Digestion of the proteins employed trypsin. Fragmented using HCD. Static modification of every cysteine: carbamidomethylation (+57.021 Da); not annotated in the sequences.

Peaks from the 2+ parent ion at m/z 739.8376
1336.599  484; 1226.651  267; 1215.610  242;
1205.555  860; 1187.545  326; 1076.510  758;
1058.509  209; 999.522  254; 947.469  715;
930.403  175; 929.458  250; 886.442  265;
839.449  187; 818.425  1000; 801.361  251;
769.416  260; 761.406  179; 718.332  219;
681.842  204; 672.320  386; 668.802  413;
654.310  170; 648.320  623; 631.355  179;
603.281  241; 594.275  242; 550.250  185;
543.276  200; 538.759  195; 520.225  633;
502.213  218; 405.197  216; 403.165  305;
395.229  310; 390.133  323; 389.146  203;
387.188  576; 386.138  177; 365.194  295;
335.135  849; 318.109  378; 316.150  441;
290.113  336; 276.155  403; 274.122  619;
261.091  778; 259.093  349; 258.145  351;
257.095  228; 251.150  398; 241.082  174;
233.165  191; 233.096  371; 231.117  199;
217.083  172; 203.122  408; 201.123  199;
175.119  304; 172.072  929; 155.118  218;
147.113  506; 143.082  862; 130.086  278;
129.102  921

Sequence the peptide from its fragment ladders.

Since the precursor at m/z 739.8376 has charge 2+, its neutral mass is 1477.661 Da.

y series, read from the C-terminus, beginning at water plus a proton (19.018):
y1 147.113: +128.095 = K
y2 276.155: +129.042 = E
y3 405.197: +129.042 = E
y4 520.225: +115.028 = D
y5 648.320: +128.095 = K
y6 761.406: +113.086 = L/I
y7 818.425: +57.019 = G
y8 947.469: +129.044 = E
y9 1076.510: +129.041 = E
y10 1205.555: +129.045 = E
y11 1336.599: +131.044 = M
Remaining mass between the last y ion and MH+: 142.07 = perhaps A + A

b ladder, starting at 1.007 for a proton, read from the N-terminus:
b(n) 143.082: +142.075 = perhaps A + A
b(n) 274.122: +131.040 = M
b(n) 403.165: +129.043 = E

Combined: <gap 142.075>MEEEGLKDEEK. These steps give only the mass of each gap. L stands for leucine or isoleucine, which have the same mass.

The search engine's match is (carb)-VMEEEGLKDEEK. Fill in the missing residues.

142.075 = (carb)-V (calculated 142.074)
Its calculated mass is 1477.661 Da, and the precursor gives 1477.661.

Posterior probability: 0.99
Matched peaks: 129.102 = y_1-H2O; 130.086 = y_1-NH3; 143.082 = b_1; 147.113 = y_1; 233.096 = ME-CO internal; 241.082 = EE-H2O internal; 258.145 = y_2-H2O; 259.093 = EE internal; 261.091 = ME internal; 274.122 = b_2; 276.155 = y_2; 387.188 = y_3-H2O; 390.133 = MEE internal; 403.165 = b_3; 405.197 = y_3; 502.213 = y_4-H2O; 520.225 = y_4; 538.759 = y_9++; 594.275 = y_10-H2O++; 603.281 = y_10++; 648.320 = y_5; 668.802 = y_11++; 761.406 = y_6; 818.425 = y_7; 929.458 = y_8-H2O; 947.469 = y_8; 1058.509 = y_9-H2O; 1076.510 = y_9; 1187.545 = y_10-H2O; 1205.555 = y_10; 1336.599 = y_11